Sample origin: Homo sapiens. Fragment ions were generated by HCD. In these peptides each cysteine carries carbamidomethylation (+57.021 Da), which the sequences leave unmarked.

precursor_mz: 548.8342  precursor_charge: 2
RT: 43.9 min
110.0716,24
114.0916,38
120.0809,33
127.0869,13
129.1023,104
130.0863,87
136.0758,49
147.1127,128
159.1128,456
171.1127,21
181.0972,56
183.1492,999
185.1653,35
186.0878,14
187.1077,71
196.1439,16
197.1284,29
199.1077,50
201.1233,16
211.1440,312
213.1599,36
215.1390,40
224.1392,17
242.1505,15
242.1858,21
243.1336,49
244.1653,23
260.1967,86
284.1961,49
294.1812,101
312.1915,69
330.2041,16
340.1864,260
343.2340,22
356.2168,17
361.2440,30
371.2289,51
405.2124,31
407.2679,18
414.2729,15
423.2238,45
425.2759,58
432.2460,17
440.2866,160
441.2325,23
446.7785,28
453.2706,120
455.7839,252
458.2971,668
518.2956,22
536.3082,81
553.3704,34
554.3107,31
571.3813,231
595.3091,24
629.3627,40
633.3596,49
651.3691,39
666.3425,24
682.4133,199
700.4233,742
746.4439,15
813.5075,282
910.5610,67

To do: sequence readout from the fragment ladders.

A precursor at m/z 548.8342 with charge 2+ means a neutral mass of 1095.654 Da.

In the y series, reading runs from the C-terminus and begins at water plus a proton (19.018):
y1 147.1127: +128.0949 = K
y2 260.1967: +113.0840 = L/I
y3 361.2440: +101.0473 = T
y4 458.2971: +97.0531 = P
y5 571.3813: +113.0842 = L/I
y6 700.4233: +129.0420 = E
y7 813.5075: +113.0842 = L/I
y8 910.5610: +97.0535 = P
Delta mass, final y ion to intact peptide (MH+): 186.10 = perhaps S + V (order unknown)

Reading, N- to C-terminus: [gap 186.10]PLELPTLK (unresolved stretches are given as masses). L is written for L/I.

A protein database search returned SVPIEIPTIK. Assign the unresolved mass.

SV weighs 186.100, for the gap of 186.10.
Calculated mass 1095.654 Da; observed 1095.654 Da.

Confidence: very high, 99%
Fragment assignments: y1 at 147.1127 | y2 at 260.1967 | y3 at 361.2440 | y4 at 458.2971 | y5 at 571.3813 | y6 at 700.4233 | y7 at 813.5075 | y8 at 910.5610 | y8++ at 455.7839 | b2 at 187.1077 | y1-H2O at 129.1023 | y1-NH3 at 130.0863 | y2-H2O at 242.1858 | y3-H2O at 343.2340 | y4-H2O at 440.2866 | y5-H2O at 553.3704 | y6-H2O at 682.4133 | y8-H2O++ at 446.7785 | a2 at 159.1128 | internal-PT-CO at 171.1127 | internal-PT-H2O at 181.0972 | internal-PI-CO at 183.1492 | internal-VP at 197.1284 | internal-PT at 199.1077 | internal-PI at 211.1440 | internal-TI at 215.1390 | internal-IE at 243.1336 | internal-IPT-H2O at 294.1812 | internal-IPT at 312.1915 | internal-PIE at 340.1864 | internal-IEI at 356.2168 | internal-IPTI at 425.2759 | internal-EIPT at 441.2325 | internal-PIEI at 453.2706 | internal-PIEIPT at 651.3691